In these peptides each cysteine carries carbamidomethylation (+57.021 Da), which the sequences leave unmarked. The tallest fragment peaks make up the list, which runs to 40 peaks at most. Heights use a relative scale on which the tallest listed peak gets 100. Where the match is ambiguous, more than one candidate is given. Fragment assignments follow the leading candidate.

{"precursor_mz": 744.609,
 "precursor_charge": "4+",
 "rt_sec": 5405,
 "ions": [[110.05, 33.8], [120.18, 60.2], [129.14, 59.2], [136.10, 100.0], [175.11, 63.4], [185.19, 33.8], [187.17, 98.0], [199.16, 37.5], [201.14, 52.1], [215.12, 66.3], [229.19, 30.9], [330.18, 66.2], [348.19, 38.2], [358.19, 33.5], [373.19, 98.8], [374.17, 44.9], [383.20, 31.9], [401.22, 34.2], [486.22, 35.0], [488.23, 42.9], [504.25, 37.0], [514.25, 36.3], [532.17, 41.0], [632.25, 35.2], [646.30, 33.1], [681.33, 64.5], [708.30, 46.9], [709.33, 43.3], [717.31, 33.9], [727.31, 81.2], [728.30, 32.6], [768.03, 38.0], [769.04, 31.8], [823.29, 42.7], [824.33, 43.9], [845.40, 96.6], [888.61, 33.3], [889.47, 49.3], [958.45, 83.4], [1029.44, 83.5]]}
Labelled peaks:
110.05,immonium H
136.10,immonium Y
175.11,y1
373.19,y3
488.23,y4
708.30,y6
768.03,b13++
823.29,y7
824.33,b14++
888.61,b16++
Interpretation: KYSSSELIHTWSDLAGLTYDGYDPTR
Probability: 90%
PTMs: none | Elemental formula: C133H195N33O45 | Calculated monoisotopic mass: 2974.3985 Da | Matched intensity: 27%

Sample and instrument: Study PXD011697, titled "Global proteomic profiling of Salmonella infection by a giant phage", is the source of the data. Material from Salmonella phage SPN3US was analysed. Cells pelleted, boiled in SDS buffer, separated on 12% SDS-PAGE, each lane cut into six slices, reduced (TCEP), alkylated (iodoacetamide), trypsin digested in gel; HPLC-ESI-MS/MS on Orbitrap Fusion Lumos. The sample: material: cells; medium: M9CA medium with glucose. Proteins were subjected to digestion with trypsin. Measurements were performed with Orbitrap Fusion Lumos as the instrument. Fragment masses are of low resolution, good to about 0.5 m/z.